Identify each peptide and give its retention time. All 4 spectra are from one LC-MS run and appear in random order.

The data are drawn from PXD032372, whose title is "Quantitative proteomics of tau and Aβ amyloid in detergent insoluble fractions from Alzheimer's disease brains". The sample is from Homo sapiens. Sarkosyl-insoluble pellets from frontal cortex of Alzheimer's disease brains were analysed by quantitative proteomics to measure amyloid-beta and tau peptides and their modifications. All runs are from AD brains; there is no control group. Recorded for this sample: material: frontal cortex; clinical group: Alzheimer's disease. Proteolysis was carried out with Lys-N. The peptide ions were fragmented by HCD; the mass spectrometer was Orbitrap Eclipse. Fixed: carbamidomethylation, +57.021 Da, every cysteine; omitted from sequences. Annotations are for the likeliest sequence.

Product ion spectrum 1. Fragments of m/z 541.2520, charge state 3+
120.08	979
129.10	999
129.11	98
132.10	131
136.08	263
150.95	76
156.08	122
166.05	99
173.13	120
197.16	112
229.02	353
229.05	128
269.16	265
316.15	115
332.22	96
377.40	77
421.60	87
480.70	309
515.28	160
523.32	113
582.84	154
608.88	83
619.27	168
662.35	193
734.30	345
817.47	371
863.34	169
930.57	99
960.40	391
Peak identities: 120.08 [Imm-F], 960.40 [y7+], 734.30 [y5+], 480.70 [y7++], 662.35 [b6+], 863.34 [y6+], 619.27 [y4+], 515.28 [b5+], 156.08 [y1+], 316.15 [int SLD], 129.11 [Imm-R]
Leading candidate: KSLDAFPEDFCRH
ID confidence: confident, 99%
Not ruled out: none
Retention time: 51.0 min

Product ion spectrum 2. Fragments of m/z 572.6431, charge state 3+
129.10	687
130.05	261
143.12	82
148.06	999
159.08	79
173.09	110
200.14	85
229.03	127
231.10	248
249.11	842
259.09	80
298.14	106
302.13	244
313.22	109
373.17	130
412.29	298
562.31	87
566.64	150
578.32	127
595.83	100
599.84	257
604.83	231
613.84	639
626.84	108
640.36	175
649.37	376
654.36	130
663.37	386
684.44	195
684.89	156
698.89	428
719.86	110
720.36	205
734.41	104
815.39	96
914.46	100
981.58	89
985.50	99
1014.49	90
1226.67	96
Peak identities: 148.06 [y1+], 249.11 [y2+], 613.84 [b13++], 698.89 [b15++], 663.37 [b14++], 412.29 [b4+], 130.05 [y1-H2O+], 231.10 [y2-H2O+], 302.13 [y3-H2O+], 604.83 [b13-H2O++], 684.44 [b7+], 566.64 [precursor-H2O+++], 373.17 [y4-H2O+], 654.36 [b14-H2O++], 578.32 [b12++], 173.09 [int AT], 313.22 [b3+], 298.14 [int PAE], 734.41 [b16++], 1226.67 [b13+], 981.58 [b10+], 200.14 [b2+], 159.08 [int SA]
Leading candidate: KALVSGKPAESSAVAATE
ID confidence: confident, 99%
Not ruled out: none
Retention time: 33.7 min

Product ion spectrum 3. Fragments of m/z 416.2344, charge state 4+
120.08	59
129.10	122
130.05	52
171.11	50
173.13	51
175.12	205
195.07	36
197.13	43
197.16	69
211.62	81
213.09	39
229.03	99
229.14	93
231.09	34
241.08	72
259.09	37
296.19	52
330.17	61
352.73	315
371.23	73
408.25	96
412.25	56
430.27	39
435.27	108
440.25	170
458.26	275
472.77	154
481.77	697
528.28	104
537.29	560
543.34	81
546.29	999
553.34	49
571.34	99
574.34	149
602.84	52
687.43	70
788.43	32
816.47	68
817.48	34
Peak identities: 546.29 [y8++], 481.77 [y7++], 537.29 [y8-H2O++], 352.73 [y5++], 458.26 [b4+], 175.12 [y1+], 440.25 [b4-H2O+], 472.77 [y7-H2O++], 574.34 [y4-NH3+], 435.27 [y3+], 571.34 [b5+], 408.25 [y6-H2O++], 371.23 [b3+], 241.08 [int EE-H2O], 687.43 [y5-NH3+], 816.47 [y6-NH3+], 330.17 [int IES], 120.08 [Imm-F], 296.19 [y4++], 602.84 [y9++], 553.34 [b5-H2O+], 430.27 [a4+], 259.09 [int EE], 231.09 [int EE-CO]
Leading candidate: KIESLEEEIRFLR
ID confidence: confident, 99%
Not ruled out: none
Retention time: 72.3 min

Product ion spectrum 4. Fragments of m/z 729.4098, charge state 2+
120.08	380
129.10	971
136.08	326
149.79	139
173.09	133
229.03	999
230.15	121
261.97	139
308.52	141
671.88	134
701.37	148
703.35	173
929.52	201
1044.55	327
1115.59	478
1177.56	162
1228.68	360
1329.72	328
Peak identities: 1115.59 [y10+], 1228.68 [y11+], 1329.72 [y12+], 1044.55 [y9+], 929.52 [y8+], 703.35 [y6+], 671.88 [b12++], 173.09 [y2+], 230.15 [b2+]
Leading candidate: KTIADIIRTCLGP
ID confidence: confident, 99%
Not ruled out: none
Retention time: 85.4 min